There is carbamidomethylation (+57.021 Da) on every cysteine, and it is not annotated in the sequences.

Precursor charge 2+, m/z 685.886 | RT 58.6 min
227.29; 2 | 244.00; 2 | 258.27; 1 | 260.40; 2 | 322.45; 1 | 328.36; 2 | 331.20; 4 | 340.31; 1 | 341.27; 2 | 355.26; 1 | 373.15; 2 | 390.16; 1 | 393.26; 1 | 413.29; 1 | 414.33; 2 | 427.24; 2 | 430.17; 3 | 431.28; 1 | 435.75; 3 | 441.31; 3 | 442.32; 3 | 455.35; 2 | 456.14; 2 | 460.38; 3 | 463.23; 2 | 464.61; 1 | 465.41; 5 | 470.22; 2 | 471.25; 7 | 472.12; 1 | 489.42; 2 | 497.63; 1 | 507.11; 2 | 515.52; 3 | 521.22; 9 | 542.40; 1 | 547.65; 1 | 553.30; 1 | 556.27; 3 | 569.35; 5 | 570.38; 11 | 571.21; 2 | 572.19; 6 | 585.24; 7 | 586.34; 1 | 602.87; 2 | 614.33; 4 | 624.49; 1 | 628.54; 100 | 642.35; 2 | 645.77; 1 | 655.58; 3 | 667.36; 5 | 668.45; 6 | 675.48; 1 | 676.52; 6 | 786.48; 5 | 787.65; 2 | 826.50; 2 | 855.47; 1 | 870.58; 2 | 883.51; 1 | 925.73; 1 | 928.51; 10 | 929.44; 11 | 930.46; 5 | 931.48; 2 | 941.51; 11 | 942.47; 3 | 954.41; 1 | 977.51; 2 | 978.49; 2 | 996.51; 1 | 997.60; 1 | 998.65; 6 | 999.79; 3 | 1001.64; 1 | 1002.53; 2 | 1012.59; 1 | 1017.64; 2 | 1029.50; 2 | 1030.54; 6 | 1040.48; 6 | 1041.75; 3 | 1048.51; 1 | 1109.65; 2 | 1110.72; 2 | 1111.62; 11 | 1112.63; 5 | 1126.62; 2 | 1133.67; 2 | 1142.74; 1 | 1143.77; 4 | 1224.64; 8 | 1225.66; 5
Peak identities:
331.20 y3
430.17 y4
786.48 y8
998.65 y10
628.54 y12^2
585.24 b5
941.51 b9
1040.48 b10
521.22 b10^2
1111.62 b11
1224.64 b12
668.45 y7-NH3
431.28 y4 iso1
586.34 b5 iso1
787.65 y8 iso1
942.47 b9 iso1
999.79 y10 iso1
1112.63 b11 iso1
1225.66 b12 iso1
Putative peptide: DTRPDTLAAVAIK [near certain, 99%]
Modifications: none; Chemical formula: C59H103N17O20; Intensity explained: 50%; Cleavages seen: 7 of 12; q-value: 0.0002; From protein: acetyl-CoA C-acyltransferase (MXAN_5135, Q1D234); Residues: 34-46

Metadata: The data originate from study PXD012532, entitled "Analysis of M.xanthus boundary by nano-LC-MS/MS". Organism of origin: Myxococcus xanthus DK 1622. The sample: strain: DK1622; material: colony cells from interaction zone; medium: CTT agar (1.5%); pairing: wild type with wild type (non-boundary); genotype: wild type. Protein cleavage by trypsin. Acquisition: CID on LTQ Orbitrap Velos. MS2 resolution: low (0.5 m/z tolerance).